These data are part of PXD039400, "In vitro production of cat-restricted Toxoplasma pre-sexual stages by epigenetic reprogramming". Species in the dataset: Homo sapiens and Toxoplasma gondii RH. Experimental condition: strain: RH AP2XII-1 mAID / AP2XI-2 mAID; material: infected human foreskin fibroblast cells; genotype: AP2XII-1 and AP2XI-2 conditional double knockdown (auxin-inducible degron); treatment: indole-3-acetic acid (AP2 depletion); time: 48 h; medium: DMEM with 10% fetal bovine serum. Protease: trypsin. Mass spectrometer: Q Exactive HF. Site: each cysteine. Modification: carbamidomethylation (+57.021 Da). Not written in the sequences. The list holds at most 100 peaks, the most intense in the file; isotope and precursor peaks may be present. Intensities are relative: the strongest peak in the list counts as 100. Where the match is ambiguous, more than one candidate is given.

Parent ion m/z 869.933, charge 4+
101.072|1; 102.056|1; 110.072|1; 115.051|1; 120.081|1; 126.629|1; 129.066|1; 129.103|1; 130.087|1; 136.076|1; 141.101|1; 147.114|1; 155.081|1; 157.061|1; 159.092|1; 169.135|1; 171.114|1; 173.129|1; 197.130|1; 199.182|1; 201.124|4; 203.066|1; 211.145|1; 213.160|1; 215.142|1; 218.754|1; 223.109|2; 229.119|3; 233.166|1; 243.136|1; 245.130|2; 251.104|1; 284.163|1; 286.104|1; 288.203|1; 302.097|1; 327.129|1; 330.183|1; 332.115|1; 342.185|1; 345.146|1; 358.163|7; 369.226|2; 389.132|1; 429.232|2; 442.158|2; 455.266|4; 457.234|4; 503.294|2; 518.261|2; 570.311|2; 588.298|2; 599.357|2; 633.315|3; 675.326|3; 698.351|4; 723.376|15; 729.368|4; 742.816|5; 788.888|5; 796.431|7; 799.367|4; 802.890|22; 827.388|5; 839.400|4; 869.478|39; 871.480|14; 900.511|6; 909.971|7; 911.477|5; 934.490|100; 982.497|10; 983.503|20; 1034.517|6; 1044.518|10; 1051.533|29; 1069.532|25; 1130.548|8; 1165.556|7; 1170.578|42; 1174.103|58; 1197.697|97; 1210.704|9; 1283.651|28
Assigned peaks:
* 934.49 = y(26)+++
* 1197.70 = y(11)+
* 1174.10 = y(22)++
* 983.50 = y(19)++
* 1130.55 = y(32)+++
* 909.97 = y(18)++
* 900.51 = y(8)+
* 201.12 = int SL
* 455.27 = int PPFL
* 599.36 = y(11)++
* 503.29 = y(4)+
* 442.16 = b(5)-H2O+
* 245.13 = int PF
* 389.13 = b(4)+
* 120.08 = immonium F
* 203.07 = b(2)+
* 332.12 = b(3)+
* 342.19 = int PPF
* 110.07 = immonium H
* 302.10 = int DEG
* 173.13 = int SL-CO
* 211.15 = int LP
* 213.16 = int VL
* 155.08 = int GP
* 129.07 = int GA
* 102.06 = immonium E
* 101.07 = immonium Q
First choice: SDEGADTPPFLPFHFSGPGEGHPSLANVLLSQR
Probability correct: 0.90
Formula: C156H230N42O49
Monoisotopic mass: 3475.6797 Da
Bond coverage: 11 of 32
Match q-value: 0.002